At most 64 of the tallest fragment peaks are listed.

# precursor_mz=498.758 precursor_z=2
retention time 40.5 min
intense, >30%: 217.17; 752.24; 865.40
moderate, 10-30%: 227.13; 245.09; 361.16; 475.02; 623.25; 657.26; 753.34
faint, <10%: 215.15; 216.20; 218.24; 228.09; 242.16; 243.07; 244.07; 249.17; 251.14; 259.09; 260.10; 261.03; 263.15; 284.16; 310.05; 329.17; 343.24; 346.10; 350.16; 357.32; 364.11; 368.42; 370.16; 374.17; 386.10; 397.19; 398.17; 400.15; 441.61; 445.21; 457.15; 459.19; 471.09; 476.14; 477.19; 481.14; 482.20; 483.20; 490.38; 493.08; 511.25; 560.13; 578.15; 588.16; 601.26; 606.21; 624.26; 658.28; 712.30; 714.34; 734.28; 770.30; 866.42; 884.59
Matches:
* MLEFDTIK 99%
Modifications: none | Chemical formula: C45H73N9O14S | Share of listed intensity explained: 62% | Backbone bonds with an ion: 5 of 7 | Protein: Mini-ribonuclease 3 (mrnC, O31418) | Position in protein: 1-8 | Organism: Bacillus subtilis | Order not fixed by the main ion series: F4-D5, I7-K8
Fragment matches:
217.17 a2
227.13 b2-H2O
242.16 y2-H2O
243.07 y2-NH3
245.09 b2
260.10 y2
343.24 y3-H2O
346.10 a3
361.16 y3
374.17 b3
459.19 y4-NH3
606.21 y5-NH3
623.25 y5
624.26 y5 isotope
734.28 y6-H2O
752.24 y6
753.34 y6 isotope
865.40 y7
866.42 y7 isotope

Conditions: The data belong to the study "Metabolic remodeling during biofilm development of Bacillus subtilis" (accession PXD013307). Organism of origin: Bacillus subtilis subsp. subtilis NCIB 3610 = ATCC 6051 = DSM 10. Experimental condition: strain: NCIB 3610; material: pellicle biofilm cells; time: 32 h. Digestion enzyme: trypsin. Fragmentation was done with HCD. Fragment masses are of low resolution, good to about 0.5 m/z.